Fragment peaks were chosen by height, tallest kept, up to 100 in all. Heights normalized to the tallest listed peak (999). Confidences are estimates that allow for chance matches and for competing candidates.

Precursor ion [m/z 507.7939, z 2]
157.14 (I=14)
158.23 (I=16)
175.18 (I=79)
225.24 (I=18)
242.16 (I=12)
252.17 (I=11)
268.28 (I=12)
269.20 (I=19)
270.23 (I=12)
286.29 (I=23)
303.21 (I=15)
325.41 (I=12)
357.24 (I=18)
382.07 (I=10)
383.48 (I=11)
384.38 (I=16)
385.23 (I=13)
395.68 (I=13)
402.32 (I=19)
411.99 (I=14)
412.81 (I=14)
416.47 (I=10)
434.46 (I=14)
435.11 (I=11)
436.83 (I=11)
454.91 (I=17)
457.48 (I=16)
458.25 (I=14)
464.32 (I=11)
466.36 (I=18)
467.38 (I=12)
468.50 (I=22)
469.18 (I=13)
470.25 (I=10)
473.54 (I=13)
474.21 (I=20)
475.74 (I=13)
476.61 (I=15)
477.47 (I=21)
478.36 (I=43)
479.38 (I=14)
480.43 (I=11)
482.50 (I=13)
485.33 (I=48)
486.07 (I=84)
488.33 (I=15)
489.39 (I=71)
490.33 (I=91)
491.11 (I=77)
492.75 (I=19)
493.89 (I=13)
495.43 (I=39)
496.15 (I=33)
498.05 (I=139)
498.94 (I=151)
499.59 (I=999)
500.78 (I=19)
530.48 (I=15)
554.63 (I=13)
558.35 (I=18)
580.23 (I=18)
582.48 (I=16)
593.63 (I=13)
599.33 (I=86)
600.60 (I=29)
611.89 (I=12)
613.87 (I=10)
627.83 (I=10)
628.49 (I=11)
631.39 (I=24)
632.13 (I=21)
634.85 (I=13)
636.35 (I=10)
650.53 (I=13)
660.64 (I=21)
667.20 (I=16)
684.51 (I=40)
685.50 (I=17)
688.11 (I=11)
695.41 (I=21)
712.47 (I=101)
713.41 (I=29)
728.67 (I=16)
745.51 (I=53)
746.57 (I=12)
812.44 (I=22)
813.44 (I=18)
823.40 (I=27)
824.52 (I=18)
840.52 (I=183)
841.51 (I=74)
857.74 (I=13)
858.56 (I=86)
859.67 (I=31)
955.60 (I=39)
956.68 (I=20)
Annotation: y1 (175.18), y5 (631.39), y6 (745.51), y7 (858.56), b4 (485.33), b5 (599.33), b6 (712.47), b7 (840.52), y2-NH3 (286.29), b6-NH3 (695.41), b7-NH3 (823.40), a6 (684.51), a7 (812.44), precursor-H2O²⁺ (498.94), b6+i (713.41), y6+i (746.57), b7-NH3+i (824.52), y7+i (859.67)
Best hit: RINTNIQR (near certain, 99%)
Matched intensity: 28%
Cleavages seen: 7 of 7
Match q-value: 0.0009
Neutral mass: 1013.573 Da
Order taken from the database: none

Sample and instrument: Organisms in this study: Bathymodiolus thermophilus and Bathymodiolus azoricus. Sample details: material: gill tissue. Cleaved with trypsin. MS2 resolution: low (0.5 m/z tolerance).